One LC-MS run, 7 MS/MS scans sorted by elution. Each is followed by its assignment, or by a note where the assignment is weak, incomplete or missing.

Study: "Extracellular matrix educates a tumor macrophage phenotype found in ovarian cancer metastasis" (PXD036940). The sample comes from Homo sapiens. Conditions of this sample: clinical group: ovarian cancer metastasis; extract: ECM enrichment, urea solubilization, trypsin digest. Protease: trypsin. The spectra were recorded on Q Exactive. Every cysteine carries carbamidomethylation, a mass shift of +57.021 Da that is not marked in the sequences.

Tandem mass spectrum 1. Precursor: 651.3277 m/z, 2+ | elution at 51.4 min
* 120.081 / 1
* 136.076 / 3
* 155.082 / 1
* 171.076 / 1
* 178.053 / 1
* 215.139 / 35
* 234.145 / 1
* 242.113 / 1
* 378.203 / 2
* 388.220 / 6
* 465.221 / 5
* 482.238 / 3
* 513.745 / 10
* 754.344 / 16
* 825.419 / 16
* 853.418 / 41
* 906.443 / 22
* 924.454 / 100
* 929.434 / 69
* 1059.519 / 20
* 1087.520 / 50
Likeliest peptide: LSGSHSQGVAYPV - high
Chemical formula: C57H88N16O19 | Theoretical neutral mass: 1300.6412 Da
Ions assigned:
215.139: y_2 +PV
378.203: y_3 +Y
482.238: b_5
754.344: b_8 +SQG
853.418: b_9 +V
924.454: b_10 +A
1087.520: b_11 +Y
906.443: b_10-H2O
825.419: a_9
1059.519: a_11
136.076: immonium Y

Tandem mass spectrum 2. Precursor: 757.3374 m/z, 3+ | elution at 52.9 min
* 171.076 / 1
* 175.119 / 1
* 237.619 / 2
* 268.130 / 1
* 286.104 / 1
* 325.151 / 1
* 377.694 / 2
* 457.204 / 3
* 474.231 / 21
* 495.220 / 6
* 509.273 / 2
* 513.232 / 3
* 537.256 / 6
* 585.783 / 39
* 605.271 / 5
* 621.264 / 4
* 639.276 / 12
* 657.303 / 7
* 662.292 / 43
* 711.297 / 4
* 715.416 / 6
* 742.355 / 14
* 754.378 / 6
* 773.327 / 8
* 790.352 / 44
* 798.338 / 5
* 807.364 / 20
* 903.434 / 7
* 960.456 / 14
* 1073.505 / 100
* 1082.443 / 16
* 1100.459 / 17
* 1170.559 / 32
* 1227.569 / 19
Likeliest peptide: GSP(+15.99)GPSGTP(+15.99)GDTGPP(+15.99)GLQGMP(+15.99)GER - very low
Ions assigned:
175.119: y_1 +R
474.231: y_4 +P(+15.99)GE
237.619: y_4++
605.271: y_5 +M
662.292: y_6 +G
790.352: y_7 +Q
903.434: y_8 +L
960.456: y_9 +G
1073.505: y_10 +P(+15.99)
537.256: y_10++
1170.559: y_11 +P
585.783: y_11++
1227.569: y_12 +G
807.364: y_16++
1100.459: b_13
457.204: y_4-NH3
773.327: y_7-NH3
639.276: b_8-H2O
1082.443: b_13-H2O
171.076: P(+15.99)G internal
268.130: P(+15.99)GP internal
286.104: P(+15.99)GD internal
325.151: GPP(+15.99)G internal
509.273: PP(+15.99)GLQ internal
513.232: P(+15.99)GPSGT internal

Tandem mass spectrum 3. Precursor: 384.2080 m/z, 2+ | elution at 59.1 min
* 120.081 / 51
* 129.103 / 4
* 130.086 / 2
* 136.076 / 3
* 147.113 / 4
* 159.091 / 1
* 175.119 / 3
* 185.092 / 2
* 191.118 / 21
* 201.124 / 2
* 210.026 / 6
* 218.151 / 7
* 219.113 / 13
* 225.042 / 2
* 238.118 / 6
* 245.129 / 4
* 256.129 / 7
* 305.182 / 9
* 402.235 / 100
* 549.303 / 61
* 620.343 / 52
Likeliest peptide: FAFPSAK - very high
Chemical formula: C38H54N8O9 | Theoretical neutral mass: 766.4014 Da
Ions assigned:
147.113: y_1 +K
218.151: y_2 +A
305.182: y_3 +S
402.235: y_4 +P
549.303: y_5 +F
620.343: y_6 +A
219.113: b_2 +FA
129.103: y_1-H2O
130.086: y_1-NH3
201.124: y_2-NH3
191.118: a_2
185.092: PS internal
238.118: PSA-H2O internal
245.129: FP internal
256.129: PSA internal
120.081: immonium F

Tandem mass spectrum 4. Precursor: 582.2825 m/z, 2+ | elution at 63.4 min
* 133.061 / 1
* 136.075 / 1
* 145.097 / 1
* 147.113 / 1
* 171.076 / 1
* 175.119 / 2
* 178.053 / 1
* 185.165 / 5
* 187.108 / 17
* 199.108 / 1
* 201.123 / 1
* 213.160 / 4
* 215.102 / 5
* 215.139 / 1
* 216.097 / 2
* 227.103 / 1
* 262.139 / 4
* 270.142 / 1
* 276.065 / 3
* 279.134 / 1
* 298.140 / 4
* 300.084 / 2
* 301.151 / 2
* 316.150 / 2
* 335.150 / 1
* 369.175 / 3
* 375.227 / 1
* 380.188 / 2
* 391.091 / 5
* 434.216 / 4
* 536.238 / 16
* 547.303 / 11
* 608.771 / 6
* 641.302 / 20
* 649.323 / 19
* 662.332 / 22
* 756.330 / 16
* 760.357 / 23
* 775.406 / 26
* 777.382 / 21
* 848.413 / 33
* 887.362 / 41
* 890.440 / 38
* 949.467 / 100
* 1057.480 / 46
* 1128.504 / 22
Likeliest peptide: VDTWLDDTAK - very high
Chemical formula: C51H78N12O19 | Theoretical neutral mass: 1162.5506 Da
Ions assigned:
147.113: y_1 +K
662.332: y_6
848.413: y_7 +W
949.467: y_8 +T
215.102: b_2 +VD
316.150: b_3 +T
201.123: y_2-NH3
298.140: b_3-H2O
187.108: a_2

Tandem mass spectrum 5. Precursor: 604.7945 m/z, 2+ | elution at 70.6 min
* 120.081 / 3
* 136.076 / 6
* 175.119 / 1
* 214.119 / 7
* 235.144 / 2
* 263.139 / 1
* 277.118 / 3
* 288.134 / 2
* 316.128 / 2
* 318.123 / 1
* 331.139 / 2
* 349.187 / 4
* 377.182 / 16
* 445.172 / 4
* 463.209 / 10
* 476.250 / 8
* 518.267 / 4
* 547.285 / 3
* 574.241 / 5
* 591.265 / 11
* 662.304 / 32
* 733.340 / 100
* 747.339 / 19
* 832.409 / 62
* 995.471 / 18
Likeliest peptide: (+43.01)-GLYVAAQGACR - high
Chemical formula: C50H81N17O16S | Theoretical neutral mass: 1207.5768 Da
Ions assigned:
175.119: y_1 +R
463.209: y_4 +GAC
591.265: y_5 +Q
662.304: y_6 +A
733.340: y_7 +A
832.409: y_8 +V
995.471: y_9 +Y
214.119: b_2 +(+43.01)-GL
377.182: b_3 +Y
476.250: b_4 +V
547.285: b_5 +A
318.123: y_2-NH3
574.241: y_5-NH3
349.187: a_3
235.144: YV-CO internal
263.139: YV internal
136.076: immonium Y

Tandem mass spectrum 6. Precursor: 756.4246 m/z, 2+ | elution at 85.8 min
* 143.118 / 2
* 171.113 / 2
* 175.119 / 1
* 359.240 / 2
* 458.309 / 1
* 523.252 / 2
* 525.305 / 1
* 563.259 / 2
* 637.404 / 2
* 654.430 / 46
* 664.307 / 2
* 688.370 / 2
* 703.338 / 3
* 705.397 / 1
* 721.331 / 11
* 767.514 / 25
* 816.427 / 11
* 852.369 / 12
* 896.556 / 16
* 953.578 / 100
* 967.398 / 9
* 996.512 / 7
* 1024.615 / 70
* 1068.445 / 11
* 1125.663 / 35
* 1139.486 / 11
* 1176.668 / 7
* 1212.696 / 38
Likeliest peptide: GLESTAGEIPVVAIR - very high
Chemical formula: C66H114N18O22 | Theoretical neutral mass: 1510.8355 Da
Ions assigned:
175.119: y_1 +R
359.240: y_3 +AI
458.309: y_4 +V
654.430: y_6 +PV
767.514: y_7 +I
896.556: y_8 +E
953.578: y_9 +G
1024.615: y_10 +A
1125.663: y_11 +T
1212.696: y_12 +S
171.113: b_2 +GL
637.404: y_6-NH3
143.118: a_2

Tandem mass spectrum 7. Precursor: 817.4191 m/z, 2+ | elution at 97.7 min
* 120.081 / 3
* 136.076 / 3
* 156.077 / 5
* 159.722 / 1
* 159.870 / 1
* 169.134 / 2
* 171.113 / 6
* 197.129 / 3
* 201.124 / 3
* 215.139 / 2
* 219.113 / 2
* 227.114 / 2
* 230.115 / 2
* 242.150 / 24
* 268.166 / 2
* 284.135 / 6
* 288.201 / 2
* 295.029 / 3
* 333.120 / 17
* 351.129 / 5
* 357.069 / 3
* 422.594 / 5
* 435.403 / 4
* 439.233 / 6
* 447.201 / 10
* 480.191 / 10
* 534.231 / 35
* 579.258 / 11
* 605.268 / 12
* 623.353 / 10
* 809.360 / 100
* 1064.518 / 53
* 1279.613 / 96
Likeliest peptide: LGALSGAAALGFASYGAH - very high
Chemical formula: C74H112N20O22 | Theoretical neutral mass: 1632.8260 Da
Ions assigned:
156.077: y_1 +H
227.114: y_2 +A
284.135: y_3 +G
447.201: y_4 +Y
534.231: y_5 +S
605.268: y_6 +A
809.360: y_8 +GF
1064.518: y_11 +AAL
1279.613: y_14 +SGA
171.113: b_2 +LG
242.150: b_3 +A
623.353: b_8-H2O
201.124: LS internal
219.113: FA internal
120.081: immonium F
136.076: immonium Y